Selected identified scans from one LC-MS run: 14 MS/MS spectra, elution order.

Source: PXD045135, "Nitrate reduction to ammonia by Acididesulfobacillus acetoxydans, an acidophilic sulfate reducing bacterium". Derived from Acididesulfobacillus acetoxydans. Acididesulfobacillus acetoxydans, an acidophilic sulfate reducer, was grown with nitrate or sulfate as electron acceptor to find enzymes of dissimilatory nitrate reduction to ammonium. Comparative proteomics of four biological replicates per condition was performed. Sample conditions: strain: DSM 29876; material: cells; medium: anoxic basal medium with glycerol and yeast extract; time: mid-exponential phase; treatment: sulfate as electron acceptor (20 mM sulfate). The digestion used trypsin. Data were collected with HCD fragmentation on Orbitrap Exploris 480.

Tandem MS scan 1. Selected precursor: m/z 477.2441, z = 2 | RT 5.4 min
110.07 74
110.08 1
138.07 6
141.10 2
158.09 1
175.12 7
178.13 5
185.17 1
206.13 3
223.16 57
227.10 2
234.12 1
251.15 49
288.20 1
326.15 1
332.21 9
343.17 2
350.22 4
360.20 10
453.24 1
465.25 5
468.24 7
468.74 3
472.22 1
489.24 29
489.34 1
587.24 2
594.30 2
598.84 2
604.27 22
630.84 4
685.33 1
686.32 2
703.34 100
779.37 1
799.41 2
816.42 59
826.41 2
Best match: HLVDEGQR
Reliability: 99%
Marked peaks:
110.07 immonium H
158.09 y1-NH3
175.12 y1
223.16 a2
251.15 b2
332.21 b3-H2O
343.17 y3-NH3
350.22 b3
360.20 y3
465.25 b4
468.24 precursor-H2O++
468.74 precursor-NH3++
472.22 y4-NH3
489.24 y4
587.24 y5-NH3
594.30 b5
604.27 y5
685.33 y6-H2O
686.32 y6-NH3
703.34 y6
779.37 b7
816.42 y7

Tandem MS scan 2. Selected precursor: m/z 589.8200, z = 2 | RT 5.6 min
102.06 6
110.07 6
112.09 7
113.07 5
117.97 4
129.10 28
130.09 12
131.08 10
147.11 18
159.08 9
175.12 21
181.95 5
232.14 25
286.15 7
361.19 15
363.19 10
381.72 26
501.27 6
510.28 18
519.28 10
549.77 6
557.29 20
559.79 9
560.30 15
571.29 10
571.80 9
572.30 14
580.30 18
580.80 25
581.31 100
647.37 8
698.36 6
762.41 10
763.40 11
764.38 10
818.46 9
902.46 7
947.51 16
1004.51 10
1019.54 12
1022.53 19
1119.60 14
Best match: RYLKQEEGR
Reliability: 95%
Marked peaks:
102.06 immonium E
112.09 immonium R-NH3
175.12 y1
232.14 y2
361.19 y3
580.80 precursor-H2O++
581.31 precursor-NH3++
818.46 b6
947.51 b7
1004.51 b8
1022.53 y8

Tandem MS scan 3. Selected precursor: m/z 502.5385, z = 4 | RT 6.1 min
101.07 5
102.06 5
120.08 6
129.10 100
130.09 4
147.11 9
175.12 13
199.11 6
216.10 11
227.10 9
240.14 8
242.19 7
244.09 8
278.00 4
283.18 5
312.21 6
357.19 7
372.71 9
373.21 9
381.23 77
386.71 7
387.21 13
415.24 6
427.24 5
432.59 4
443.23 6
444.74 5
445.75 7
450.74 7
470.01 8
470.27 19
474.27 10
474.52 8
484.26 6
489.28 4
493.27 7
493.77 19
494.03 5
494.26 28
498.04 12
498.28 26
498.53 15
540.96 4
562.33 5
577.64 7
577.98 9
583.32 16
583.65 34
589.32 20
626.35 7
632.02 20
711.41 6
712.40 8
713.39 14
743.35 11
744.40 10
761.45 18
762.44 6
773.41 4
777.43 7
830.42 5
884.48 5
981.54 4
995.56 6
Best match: LKQEKQEKPGKPDKPEK
Reliability: 90%
Marked peaks:
101.07 immonium Q
102.06 immonium E
129.10 y1-H2O
130.09 y1-NH3
147.11 y1
242.19 b2
357.19 y6++
373.21 y3
474.27 y16++++
474.52 y16++++ 13C
489.28 y9-H2O++
498.04 precursor-H2O++++
498.28 y9++
562.33 y10++
589.32 y15+++
632.02 y16+++
713.39 y6
884.48 b7
995.56 y9

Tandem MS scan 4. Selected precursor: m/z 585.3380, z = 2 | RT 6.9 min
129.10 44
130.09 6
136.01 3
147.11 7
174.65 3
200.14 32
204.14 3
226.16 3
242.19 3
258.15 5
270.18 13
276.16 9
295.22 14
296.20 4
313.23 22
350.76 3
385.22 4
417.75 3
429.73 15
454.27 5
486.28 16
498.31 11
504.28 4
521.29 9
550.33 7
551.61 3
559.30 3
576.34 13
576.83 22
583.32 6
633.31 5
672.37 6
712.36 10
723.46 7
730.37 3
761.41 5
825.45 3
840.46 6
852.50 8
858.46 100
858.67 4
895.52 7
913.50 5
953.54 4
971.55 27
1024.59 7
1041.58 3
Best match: RVEIPKENGK
Reliability: 99%
Marked peaks:
129.10 y1-H2O
130.09 y1-NH3
147.11 y1
204.14 y2
385.22 b3
417.75 b7-H2O++
498.31 b4
576.34 precursor-H2O++
576.83 precursor-NH3++
672.37 y6
723.46 b6
852.50 b7

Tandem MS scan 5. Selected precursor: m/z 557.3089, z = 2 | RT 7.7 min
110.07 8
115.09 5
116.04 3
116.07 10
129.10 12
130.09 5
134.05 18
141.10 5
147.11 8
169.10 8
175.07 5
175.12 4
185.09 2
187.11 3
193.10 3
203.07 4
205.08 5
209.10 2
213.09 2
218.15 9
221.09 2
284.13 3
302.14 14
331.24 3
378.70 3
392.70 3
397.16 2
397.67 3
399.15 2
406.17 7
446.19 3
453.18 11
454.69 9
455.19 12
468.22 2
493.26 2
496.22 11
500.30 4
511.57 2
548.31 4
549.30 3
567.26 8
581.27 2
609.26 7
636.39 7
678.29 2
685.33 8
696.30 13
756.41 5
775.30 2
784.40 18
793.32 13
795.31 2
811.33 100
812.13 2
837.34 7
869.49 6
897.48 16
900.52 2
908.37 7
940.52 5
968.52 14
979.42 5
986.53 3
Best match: GYEKGYLRK
Reliability: 90%
Marked peaks:
129.10 y1-H2O
130.09 y1-NH3
147.11 y1
193.10 a2
221.09 b2
548.31 precursor-H2O++
636.39 y5
Further peaks fit a co-eluting peptide: DSGVHAEDPAD, 2+, precursor 556.73. Ions: y1 134.05, b2 203.07, y2 205.08, y3 302.14, b5 496.22, b6 567.26, b8 811.33, b9 908.37

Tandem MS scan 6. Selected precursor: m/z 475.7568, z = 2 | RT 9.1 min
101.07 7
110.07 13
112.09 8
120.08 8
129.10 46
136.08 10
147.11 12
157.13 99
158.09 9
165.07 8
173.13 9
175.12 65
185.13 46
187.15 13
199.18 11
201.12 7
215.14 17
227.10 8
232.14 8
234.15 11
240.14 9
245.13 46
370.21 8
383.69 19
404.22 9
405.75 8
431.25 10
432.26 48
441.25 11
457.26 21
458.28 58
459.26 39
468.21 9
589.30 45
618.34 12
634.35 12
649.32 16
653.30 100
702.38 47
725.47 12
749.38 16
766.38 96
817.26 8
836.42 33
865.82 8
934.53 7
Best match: ALLGQM[Oxidation]SSK
Reliability: 98%
Marked peaks:
101.07 immonium Q
129.10 y1-H2O
147.11 y1
157.13 a2
185.13 b2
234.15 y2
383.69 y7++
404.22 y4-CH4SO
468.21 y4
589.30 y6-CH4SO
653.30 y6
702.38 y7-CH4SO
766.38 y7

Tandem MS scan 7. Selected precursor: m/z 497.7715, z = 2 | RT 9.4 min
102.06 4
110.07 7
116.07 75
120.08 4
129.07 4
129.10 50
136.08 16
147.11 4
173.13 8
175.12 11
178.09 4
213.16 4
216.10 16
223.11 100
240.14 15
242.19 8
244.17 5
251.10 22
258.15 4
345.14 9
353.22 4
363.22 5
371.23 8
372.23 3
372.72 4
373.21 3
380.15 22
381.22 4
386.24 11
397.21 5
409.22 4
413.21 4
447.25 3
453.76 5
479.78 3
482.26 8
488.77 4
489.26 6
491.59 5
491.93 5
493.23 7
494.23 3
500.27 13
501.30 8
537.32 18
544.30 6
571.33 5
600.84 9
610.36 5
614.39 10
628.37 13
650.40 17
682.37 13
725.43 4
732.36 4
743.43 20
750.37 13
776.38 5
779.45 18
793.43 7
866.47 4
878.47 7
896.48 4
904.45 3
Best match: TNEIFSRK
Reliability: 90%
Marked peaks:
102.06 immonium E
120.08 immonium F
129.10 y1-H2O
147.11 y1
216.10 b2
345.14 b3
381.22 y6-H2O++
447.25 y7++
488.77 precursor-H2O++
489.26 precursor-NH3++
537.32 y4
650.40 y5
779.45 y6
Further peaks fit a co-eluting peptide: SYELKEKP, 2+, precursor 497.27. Ions: y1 116.07, y2 244.17, b2 251.10, y3 373.21, b3 380.15, b4 493.23, y5 614.39, y6 743.43, b6 750.37, b7 878.47

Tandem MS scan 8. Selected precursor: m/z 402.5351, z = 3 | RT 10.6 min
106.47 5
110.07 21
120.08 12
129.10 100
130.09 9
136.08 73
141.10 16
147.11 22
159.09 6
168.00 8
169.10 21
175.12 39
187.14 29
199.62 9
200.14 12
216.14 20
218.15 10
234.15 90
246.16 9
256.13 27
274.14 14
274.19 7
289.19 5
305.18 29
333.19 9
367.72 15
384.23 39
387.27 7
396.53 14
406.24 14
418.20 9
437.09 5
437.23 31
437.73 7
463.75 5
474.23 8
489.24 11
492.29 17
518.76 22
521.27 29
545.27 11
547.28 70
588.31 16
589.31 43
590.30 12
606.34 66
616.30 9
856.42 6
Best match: RWMAATAENR
Reliability: 90%
Marked peaks:
159.09 immonium W
175.12 y1
396.53 precursor-H2O+++
418.20 y3
474.23 b3
489.24 y4
545.27 b4
588.31 a5
616.30 b5

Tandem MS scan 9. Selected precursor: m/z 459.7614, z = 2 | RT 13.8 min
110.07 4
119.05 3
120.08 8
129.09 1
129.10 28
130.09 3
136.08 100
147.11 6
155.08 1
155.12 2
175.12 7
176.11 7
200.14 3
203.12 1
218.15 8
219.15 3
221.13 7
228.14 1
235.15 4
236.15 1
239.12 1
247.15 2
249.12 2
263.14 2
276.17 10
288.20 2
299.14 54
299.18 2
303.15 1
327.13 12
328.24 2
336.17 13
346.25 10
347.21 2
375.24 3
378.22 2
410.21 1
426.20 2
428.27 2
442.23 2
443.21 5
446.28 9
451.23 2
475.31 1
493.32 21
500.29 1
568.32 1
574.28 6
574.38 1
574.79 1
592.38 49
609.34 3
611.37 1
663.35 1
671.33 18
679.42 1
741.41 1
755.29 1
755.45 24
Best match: YYVFKAK
Reliability: 99%
Marked peaks:
120.08 immonium F
129.10 y1-H2O
130.09 y1-NH3
136.08 immonium Y
147.11 y1
200.14 y2-H2O
218.15 y2
219.15 int VF-CO
235.15 int YV-CO
247.15 int VF
263.14 int YV
276.17 int FK
299.14 a2
327.13 b2
328.24 y3-H2O
346.25 y3
375.24 int VFK
378.22 y6++
410.21 int YVF
426.20 b3
446.28 int VFKA
475.31 y4-H2O
493.32 y4
592.38 y5
755.45 y6

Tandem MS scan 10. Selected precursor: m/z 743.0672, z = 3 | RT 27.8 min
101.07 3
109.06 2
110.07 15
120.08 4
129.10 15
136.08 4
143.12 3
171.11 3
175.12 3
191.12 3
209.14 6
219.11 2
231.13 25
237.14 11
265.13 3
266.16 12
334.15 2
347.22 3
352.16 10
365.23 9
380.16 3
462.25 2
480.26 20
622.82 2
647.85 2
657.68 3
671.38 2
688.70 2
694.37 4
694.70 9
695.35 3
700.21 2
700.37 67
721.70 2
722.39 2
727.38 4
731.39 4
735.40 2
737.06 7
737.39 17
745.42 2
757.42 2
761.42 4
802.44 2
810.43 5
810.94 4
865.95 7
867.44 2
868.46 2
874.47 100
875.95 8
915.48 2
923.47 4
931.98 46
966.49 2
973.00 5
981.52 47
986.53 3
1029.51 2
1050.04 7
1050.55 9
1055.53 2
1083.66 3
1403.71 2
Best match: KHVDPEQVAQHVRELTGRQ
Reliability: 90%
Marked peaks:
101.07 immonium Q
110.07 immonium H
143.12 int VA-CO
171.11 int VA
209.14 int HV-CO
231.13 y4++
237.14 int HV
266.16 b2
347.22 b3-H2O
352.16 int HVD
365.23 b3
462.25 b4-H2O
480.26 b4
647.85 y11++
700.37 y18+++
737.06 precursor-H2O+++
737.39 precursor-NH3+++
761.42 y13++
865.95 y15-NH3++
874.47 y15++
915.48 b8-H2O
923.47 y16-NH3++
931.98 y16++
973.00 y17-NH3++
981.52 y17++
1050.04 y18++
1050.55 y18++ 13C

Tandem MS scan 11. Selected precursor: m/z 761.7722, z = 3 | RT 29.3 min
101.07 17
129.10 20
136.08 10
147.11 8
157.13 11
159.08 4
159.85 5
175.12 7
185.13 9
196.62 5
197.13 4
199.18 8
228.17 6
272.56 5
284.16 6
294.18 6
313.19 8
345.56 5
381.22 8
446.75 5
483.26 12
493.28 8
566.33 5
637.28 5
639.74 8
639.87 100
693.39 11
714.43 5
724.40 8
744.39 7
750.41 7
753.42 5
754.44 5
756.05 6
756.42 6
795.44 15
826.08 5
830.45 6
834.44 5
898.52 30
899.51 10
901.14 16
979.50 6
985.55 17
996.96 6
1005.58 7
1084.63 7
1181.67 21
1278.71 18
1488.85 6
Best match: ALQPGVSAAPLPPVSPSAVQAAVR
Reliability: 99%
Marked peaks:
101.07 immonium Q
157.13 a2
159.08 int SA
175.12 y1
185.13 b2
197.13 int PV
284.16 int PVS
294.18 int PPV
313.19 b3
381.22 int PPVS
483.26 int PSAVQ
493.28 y10++
566.33 b6
639.87 y13++
714.43 y7
724.40 b8
795.44 b9
898.52 y9
985.55 y10
1005.58 b11
1084.63 y11
1181.67 y12
1278.71 y13
1488.85 y15

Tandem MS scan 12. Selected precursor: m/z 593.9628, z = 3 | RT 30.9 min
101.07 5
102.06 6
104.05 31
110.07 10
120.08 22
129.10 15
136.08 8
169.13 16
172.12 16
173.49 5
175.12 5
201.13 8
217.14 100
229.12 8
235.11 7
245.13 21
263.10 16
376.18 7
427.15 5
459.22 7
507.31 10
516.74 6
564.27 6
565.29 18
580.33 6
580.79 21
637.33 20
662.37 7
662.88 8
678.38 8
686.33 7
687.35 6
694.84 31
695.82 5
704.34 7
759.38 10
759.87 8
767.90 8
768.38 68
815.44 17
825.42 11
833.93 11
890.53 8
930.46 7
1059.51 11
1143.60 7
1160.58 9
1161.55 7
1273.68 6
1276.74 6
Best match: MIFDLTEDHIMMRK
Reliability: 99%
Marked peaks:
102.06 immonium E
104.05 immonium M
110.07 immonium H
120.08 immonium F
129.10 y1-H2O
201.13 int DL-CO
217.14 a2
229.12 int DL
245.13 b2
263.10 int FD
565.29 y4
580.79 y9++
637.33 y10++
678.38 y5
686.33 y11-NH3++
694.84 y11++
759.87 y12-NH3++
768.38 y12++
815.44 y6
930.46 y7
1059.51 y8

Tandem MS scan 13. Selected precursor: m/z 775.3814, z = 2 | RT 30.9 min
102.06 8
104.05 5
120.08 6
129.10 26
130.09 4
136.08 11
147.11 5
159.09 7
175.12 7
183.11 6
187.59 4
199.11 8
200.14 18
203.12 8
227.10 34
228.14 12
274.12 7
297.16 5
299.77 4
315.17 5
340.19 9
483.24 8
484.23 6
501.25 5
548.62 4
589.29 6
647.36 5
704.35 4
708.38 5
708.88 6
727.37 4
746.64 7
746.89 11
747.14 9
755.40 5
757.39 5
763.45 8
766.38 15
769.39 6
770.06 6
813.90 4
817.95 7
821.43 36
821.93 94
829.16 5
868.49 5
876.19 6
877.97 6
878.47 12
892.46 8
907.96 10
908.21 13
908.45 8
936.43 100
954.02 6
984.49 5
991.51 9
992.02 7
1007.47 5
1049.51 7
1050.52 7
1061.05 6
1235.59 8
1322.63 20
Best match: QVSWIPSYGPEMR
Reliability: 99%
Marked peaks:
102.06 immonium E
104.05 immonium M
136.08 immonium Y
159.09 immonium W
175.12 y1
200.14 a2
228.14 b2
297.16 b3-H2O
315.17 b3
483.24 b4-H2O
501.25 b4
766.38 precursor-H2O++
936.43 y8
1049.51 y9
1050.52 y9 13C
1235.59 y10
1322.63 y11

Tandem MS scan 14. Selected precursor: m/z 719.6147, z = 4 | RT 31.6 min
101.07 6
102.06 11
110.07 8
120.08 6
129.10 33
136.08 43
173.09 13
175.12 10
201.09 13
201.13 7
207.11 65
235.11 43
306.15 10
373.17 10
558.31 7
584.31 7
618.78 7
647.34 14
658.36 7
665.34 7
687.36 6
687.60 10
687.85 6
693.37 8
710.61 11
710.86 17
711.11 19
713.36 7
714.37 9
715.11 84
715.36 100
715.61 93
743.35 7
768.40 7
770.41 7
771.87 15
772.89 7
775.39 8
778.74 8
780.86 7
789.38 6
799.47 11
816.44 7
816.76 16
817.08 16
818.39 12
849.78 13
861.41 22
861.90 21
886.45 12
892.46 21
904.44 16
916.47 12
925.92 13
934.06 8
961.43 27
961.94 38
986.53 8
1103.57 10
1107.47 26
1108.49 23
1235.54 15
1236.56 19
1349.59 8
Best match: EAEVDHQREELSHLVAKEQTELER
Reliability: 90%
Marked peaks:
101.07 immonium Q
102.06 a1
110.07 immonium H
173.09 a2
175.12 y1
201.09 b2
647.34 y5
658.36 y11++
715.11 precursor-H2O++++
715.36 precursor-NH3++++
715.61 precursor-NH3++++ 13C
770.41 y13++
775.39 y6
780.86 b13++
892.46 y22+++
904.44 y7
1103.57 y9